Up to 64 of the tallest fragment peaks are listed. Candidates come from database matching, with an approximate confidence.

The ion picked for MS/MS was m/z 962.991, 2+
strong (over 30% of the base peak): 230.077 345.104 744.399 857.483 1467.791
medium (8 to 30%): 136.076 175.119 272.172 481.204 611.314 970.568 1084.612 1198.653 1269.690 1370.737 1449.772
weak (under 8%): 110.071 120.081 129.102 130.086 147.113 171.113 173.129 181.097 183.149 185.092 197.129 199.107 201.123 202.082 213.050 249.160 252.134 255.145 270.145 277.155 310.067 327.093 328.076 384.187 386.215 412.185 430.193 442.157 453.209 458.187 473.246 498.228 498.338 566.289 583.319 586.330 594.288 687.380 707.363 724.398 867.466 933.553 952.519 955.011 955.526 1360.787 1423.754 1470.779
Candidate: NDDIPTANNIIGTLSNPR
Certainty: 99%
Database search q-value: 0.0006
Precursor neutral mass: 1923.967 Da
Assigned peaks: y14 = 1467.791 | b3 = 345.104 | b2 = 230.077 | y8 = 857.483 | y7 = 744.399 | y11 = 1198.653 | y2 = 272.172 | y12 = 1269.690 | y14-H2O = 1449.772 | y10 = 1084.612 | y9 = 970.568 | y13 = 1370.737 | y1 = 175.119 | int. PTANNI = 611.314 | b3-NH3 = 328.076 | b2-NH3 = 213.050 | y4 = 473.246 | a4 = 430.193 | int. PTANN = 498.228 | y5 = 586.330 | int. LS = 201.123 | int. LS-CO = 173.129 | int. IG = 171.113 | int. PTAN = 384.187 | int. PT = 199.107 | y2-NH3 = 255.145 | y6 = 687.380 | int. PT-H2O = 181.097 | b4 = 458.187 | int. PTA-H2O = 252.134 | b3-H2O = 327.093 | y3 = 386.215 | a2 = 202.082 | int. PTA = 270.145

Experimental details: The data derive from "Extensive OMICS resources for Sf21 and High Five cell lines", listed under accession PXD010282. Species listed for the study: Spodoptera frugiperda and Trichoplusia ni. Sample conditions: strain: Sf21; material: cells; extract: tryptic peptides, high pH reversed-phase prefractionated; method: MaxQuant Andromeda peak list, HCD FTMS. Enzymatic digestion was performed using trypsin. Fragment m/z values are singly charged equivalents where a charge could be assigned, and as recorded otherwise.